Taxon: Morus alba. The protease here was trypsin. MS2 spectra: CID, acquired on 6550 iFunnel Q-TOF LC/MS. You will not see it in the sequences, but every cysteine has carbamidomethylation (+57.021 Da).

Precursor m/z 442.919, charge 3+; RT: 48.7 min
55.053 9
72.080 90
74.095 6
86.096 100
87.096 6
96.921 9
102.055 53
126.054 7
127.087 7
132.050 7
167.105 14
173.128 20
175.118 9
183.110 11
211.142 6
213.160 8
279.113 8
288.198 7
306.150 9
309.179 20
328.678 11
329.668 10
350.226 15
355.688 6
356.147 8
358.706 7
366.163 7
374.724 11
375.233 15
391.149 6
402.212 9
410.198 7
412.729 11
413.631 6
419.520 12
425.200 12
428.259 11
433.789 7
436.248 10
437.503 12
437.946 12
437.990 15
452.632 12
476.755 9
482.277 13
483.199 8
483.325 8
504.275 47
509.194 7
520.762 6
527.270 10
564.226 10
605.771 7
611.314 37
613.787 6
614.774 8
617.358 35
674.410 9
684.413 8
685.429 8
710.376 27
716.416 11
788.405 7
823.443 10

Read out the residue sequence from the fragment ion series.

For the precursor at m/z 442.919 in charge state 3+, the neutral mass is 1325.735 Da.

y ions read from the C-terminal end; the starting point is water plus a proton (19.018):
y1 175.118: +156.100 = R
y2 288.198: +113.080 = L/I
y3 375.233: +87.035 = S
y4 504.275: +129.042 = E
y5 617.358: +113.083 = L/I
y6 716.416: +99.058 = V
Intact peptide (MH+) less the final y ion: 610.33 = an unresolved gap

b ladder from the N-terminus, baseline proton = 1.007:
b? 482.277: +481.270 = an unresolved gap
b? 611.314: +129.037 = E
b? 710.376: +99.062 = V

So far the sequence reads (481.270 Da)EVLESLR, with masses in place of the unread parts. Read L as L or I.

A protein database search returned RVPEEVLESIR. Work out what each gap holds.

481.270 Da is RVPE, whose residues add up to 481.265.
Peptide mass: 1325.730 Da (calculated).

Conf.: 99%
Peak labels: 175.118: y1 +R | 288.198: y2 +I | 375.233: y3 +S | 504.275: y4 +E | 617.358: y5 +L | 309.179: y5++ | 716.416: y6 +V | 482.277: b4 | 611.314: b5 +E | 710.376: b6 +V | 355.688: b6++ | 476.755: b8++ +LE | 527.270: y9-H2O++ | 213.160: VL internal | 72.080: imm V | 86.096: imm L/I | 102.055: imm E